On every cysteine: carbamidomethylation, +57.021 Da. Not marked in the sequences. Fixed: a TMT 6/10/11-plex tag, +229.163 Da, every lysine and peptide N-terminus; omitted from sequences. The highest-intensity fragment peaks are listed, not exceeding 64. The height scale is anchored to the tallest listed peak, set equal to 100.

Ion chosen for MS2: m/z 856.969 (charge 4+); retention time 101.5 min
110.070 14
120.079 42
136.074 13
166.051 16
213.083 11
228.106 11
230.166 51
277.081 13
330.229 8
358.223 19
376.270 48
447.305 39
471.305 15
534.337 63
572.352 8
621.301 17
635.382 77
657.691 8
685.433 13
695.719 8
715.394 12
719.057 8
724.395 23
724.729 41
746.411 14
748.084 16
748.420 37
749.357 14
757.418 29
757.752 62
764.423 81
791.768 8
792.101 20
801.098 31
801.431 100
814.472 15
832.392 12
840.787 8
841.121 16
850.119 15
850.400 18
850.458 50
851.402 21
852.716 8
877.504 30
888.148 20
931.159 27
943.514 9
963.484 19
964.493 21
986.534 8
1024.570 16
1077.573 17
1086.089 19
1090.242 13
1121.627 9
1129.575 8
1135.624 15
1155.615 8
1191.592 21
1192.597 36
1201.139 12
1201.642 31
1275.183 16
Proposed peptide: QITIEEGEQRAKELSVMFIETSAK
Estimated confidence: high, 99%
Other candidates: none in contention
Mods: only the fixed ones | Calculated mass: 3423.8892 Da | Cleavages seen: 17 of 23 | Protein match: Ras-related protein Rab-6B (Rab6b, P61294) | Residues: 135-158 | Species: Mus musculus | Measured neutral mass: 3423.847 Da
Explained peaks:
| m/z | ion |
|---|---|
| 376.27 | y1 |
| 447.31 | y2 |
| 534.34 | y3 |
| 635.38 | y4 |
| 764.42 | y5 |
| 877.50 | y6 |
| 1024.57 | y7 |
| 1155.62 | y8 |
| 358.22 | b1 |
| 471.31 | b2 |
| 572.35 | b3 |
| 685.43 | b4 |
| 814.47 | b5 |
| 943.51 | b6 |
| 1129.58 | b8 |
| 657.69 | b13 3+ |
| 1086.09 | b15 2+ |
| 724.40 | b15 3+ |
| 1135.62 | b16 2+ |
| 757.42 | b16 3+ |
| 1201.14 | b17 2+ |
| 801.10 | b17 3+ |
| 850.12 | b18 3+ |
| 746.41 | y5-H2O |
| 1077.57 | b15-NH3 2+ |
| 330.23 | a1 |
| 852.72 | precursor-NH3 4+ |
| 120.08 | Imm-F |
| 230.17 | intact tag |
| 724.73 | b15 3+ M+1 |
| 757.75 | b16 3+ M+1 |
| 1201.64 | b17 2+ M+1 |

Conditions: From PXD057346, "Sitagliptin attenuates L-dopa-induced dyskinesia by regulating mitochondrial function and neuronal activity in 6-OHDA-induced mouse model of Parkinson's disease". Origin (species): Mus musculus. Sample conditions: run type: fraction series; material: striatum; mixed conditions: vehicle + L-dopa and sitagliptin + L-dopa; fraction: fraction 09. The protease used was trypsin. Spectra were acquired by HCD fragmentation; the instrument was Orbitrap Exploris 240.